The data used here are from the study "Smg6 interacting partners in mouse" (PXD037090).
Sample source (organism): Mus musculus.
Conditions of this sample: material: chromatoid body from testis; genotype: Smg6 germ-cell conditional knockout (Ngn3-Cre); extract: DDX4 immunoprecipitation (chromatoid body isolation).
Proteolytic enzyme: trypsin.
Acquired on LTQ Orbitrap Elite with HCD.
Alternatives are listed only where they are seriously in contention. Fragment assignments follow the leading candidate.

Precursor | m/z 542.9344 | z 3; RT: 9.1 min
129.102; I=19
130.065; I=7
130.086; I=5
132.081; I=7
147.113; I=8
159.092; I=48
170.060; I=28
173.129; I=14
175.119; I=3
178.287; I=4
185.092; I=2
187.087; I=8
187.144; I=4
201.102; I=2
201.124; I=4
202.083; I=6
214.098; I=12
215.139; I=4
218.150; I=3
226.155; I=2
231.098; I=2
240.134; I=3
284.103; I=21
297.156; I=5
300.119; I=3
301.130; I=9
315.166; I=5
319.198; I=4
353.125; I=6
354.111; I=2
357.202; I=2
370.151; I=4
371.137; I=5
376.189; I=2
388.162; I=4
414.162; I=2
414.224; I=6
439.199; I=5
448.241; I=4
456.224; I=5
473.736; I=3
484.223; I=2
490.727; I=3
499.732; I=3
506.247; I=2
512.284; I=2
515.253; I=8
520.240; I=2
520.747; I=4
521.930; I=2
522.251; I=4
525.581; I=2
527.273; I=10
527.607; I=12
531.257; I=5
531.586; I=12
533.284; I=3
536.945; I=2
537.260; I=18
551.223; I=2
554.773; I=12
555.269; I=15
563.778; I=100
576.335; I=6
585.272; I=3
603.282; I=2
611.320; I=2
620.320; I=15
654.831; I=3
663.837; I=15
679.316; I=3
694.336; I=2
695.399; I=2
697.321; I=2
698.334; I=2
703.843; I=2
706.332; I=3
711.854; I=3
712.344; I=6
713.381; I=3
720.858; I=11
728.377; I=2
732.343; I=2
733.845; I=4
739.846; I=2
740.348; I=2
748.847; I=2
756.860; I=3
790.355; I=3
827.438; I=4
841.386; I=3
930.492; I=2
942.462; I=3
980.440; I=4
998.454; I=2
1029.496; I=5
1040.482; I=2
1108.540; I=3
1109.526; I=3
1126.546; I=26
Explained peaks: y10(2+) 563.778 | immonium W 159.092 | y10 1126.546 | b2-NH3 284.103 | y1-H2O 129.102 | precursor-NH3(3+) 537.260 | y12(2+) 663.837 | y11(2+) 620.320 | y10-NH3(2+) 555.269 | y10-H2O(2+) 554.773 | y13(2+) 720.858 | b2 301.130 | y9(2+) 515.253 | y1 147.113 | y7(2+) 414.224 | NS internal 202.083 | y13-NH3(2+) 712.344 | y5 576.335 | NSL internal 315.166 | b3-NH3 371.137 | NSL-H2O internal 297.156 | y9 1029.496 | y1-NH3 130.086 | y3 319.198 | b3-H2O 370.151 | y4 448.241 | y2-NH3 201.124 | y7 827.438 | b3 388.162 | y10-NH3 1109.526 | y12-H2O(2+) 654.831 | y13-H2O(2+) 711.854 | y8 942.462 | y2 218.150 | PSDNHK internal 679.316 | y10-H2O 1108.540 | PSD internal 300.119 | ET internal 231.098 | y11-H2O(2+) 611.320 | b4-NH3 484.223 | PSDN internal 414.162 | PSDNH internal 551.223 | y6(2+) 357.202 | y9-H2O(2+) 506.247 | PS internal 185.092
Candidates:
1) WNSLPSDNHKETAK 99%
Mods: none | Elemental formula: C70H107N21O24 | Precursor error: +1.0 ppm | Intensity explained: 64% | Cleavages seen: 13 of 13 | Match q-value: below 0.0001 | Order not shown by the fragments: none